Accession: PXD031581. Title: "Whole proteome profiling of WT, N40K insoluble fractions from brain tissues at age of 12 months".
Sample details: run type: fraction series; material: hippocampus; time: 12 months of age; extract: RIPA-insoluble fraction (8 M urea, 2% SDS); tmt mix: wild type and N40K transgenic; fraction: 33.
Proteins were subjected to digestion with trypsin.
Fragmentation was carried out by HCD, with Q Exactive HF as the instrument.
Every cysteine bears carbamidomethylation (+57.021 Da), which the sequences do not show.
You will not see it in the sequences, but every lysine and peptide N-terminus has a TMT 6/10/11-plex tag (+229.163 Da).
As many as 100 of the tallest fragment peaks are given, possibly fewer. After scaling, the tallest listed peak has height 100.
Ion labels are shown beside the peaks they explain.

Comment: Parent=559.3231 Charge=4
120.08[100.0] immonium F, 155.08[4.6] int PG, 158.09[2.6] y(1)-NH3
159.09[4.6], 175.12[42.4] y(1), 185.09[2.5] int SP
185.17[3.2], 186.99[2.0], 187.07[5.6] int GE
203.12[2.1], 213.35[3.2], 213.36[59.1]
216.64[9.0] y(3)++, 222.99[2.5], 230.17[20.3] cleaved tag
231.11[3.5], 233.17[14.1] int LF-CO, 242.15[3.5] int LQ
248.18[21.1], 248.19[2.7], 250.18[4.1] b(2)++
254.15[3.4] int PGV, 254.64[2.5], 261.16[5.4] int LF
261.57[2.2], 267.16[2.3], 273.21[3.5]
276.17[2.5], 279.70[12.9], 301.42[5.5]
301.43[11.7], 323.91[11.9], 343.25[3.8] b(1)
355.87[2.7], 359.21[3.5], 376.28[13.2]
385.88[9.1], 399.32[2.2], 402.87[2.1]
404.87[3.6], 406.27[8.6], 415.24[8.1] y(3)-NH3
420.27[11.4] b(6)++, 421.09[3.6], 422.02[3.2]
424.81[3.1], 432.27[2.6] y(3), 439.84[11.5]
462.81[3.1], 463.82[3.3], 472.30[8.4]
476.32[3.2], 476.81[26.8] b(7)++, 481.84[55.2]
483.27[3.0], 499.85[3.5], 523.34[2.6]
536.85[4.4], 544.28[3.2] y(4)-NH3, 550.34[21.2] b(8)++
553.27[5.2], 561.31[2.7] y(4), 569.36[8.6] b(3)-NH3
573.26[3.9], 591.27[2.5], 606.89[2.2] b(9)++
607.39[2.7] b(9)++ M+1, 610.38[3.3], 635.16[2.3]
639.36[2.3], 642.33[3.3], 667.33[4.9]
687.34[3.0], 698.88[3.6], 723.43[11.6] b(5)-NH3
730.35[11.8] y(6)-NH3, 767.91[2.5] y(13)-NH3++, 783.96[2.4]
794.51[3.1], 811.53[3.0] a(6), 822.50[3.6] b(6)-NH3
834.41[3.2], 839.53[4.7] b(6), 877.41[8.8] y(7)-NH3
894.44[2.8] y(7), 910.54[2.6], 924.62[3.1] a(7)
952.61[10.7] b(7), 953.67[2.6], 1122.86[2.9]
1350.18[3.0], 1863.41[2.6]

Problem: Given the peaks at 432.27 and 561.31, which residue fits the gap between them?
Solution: The match is glutamate (E): gap 129.04, residue mass 129.04.

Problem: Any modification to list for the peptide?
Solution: No, none to report.

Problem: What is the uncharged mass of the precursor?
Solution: The neutral mass is 2233.263 Da, from (m/z − 1.00728) × 4.

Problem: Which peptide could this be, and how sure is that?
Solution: {"LRSPGVLFLQFGEETRR": "very strong, 99%"}

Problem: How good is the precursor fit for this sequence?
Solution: Taking 559.3206 as the calculated m/z, the error equals +4.4 ppm.

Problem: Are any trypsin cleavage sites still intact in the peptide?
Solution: 2, located after R2 and R16.